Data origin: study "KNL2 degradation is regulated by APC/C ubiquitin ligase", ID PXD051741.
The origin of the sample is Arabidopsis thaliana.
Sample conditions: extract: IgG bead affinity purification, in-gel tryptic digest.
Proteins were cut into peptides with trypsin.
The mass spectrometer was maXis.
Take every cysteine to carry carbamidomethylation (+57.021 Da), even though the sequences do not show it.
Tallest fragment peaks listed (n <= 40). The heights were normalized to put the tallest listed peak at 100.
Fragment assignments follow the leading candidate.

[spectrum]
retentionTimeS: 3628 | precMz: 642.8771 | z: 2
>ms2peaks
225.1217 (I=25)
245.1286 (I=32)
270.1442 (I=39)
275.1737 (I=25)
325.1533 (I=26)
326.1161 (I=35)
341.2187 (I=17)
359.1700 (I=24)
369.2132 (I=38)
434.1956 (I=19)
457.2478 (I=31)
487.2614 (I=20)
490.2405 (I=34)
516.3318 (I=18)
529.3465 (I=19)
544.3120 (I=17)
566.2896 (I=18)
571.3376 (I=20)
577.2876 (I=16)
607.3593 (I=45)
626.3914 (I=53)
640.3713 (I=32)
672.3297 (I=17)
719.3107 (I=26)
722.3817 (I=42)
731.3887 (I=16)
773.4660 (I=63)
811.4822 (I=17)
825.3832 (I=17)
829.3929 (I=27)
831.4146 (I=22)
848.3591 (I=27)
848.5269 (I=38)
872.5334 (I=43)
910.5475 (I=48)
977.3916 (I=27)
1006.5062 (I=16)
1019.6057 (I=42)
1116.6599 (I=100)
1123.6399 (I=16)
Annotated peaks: {"529.3465": "y4", "773.4660": "y6 +FP", "872.5334": "y7 +V", "1019.6057": "y8 +F", "1116.6599": "y9 +P", "607.3593": "y10++ +P"}
Call: APPFVFPQILR
Reliability: firm
Molecular formula: C64H97N15O13
Calculated mass: 1283.7390 Da
Observed mass: 1283.740 Da